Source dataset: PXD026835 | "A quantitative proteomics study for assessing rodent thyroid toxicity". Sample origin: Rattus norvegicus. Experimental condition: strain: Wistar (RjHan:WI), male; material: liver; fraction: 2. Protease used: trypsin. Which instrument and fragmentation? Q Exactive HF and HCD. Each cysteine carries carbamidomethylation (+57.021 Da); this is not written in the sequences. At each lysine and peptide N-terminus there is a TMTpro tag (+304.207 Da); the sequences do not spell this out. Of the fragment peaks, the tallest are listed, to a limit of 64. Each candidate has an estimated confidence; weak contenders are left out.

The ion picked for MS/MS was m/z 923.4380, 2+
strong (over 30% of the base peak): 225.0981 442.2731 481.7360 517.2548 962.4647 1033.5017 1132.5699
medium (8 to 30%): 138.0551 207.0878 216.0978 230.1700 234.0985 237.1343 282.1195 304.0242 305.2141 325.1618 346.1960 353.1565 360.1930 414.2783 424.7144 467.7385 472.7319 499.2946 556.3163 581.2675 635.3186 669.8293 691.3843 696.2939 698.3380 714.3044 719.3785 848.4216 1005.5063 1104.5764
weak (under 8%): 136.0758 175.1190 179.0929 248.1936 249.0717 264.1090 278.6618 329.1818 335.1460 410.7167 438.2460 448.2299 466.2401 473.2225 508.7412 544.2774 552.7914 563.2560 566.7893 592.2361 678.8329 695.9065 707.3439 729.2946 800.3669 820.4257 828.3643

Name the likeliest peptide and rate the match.
HGGYENAVHSGALDD, 99%

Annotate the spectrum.
136.0758 -> Y immonium, 207.0878 -> HS-H2O internal, 216.0978 -> SGA internal, 225.0981 -> HS internal, 237.1343 -> VH internal, 249.0717 -> y2, 264.1090 -> HSG-H2O internal, 282.1195 -> HSG internal, 305.2141 -> tag ion, 329.1818 -> SGAL internal, 353.1565 -> HSGA internal, 414.2783 -> a1, 442.2731 -> b1, 499.2946 -> b2, 508.7412 -> b7-NH3²⁺, 517.2548 -> b7²⁺, 556.3163 -> b3, 566.7893 -> b8²⁺, 635.3186 -> b9²⁺, 669.8293 -> b10-H2O²⁺, 678.8329 -> b10²⁺, 691.3843 -> a4, 696.2939 -> y7-H2O, 698.3380 -> b11-H2O²⁺, 707.3439 -> b11²⁺, 714.3044 -> y7, 719.3785 -> b4, 820.4257 -> a5, 848.4216 -> b5, 962.4647 -> b6, 1005.5063 -> a7, 1033.5017 -> b7, 1104.5764 -> a8, 1132.5699 -> b8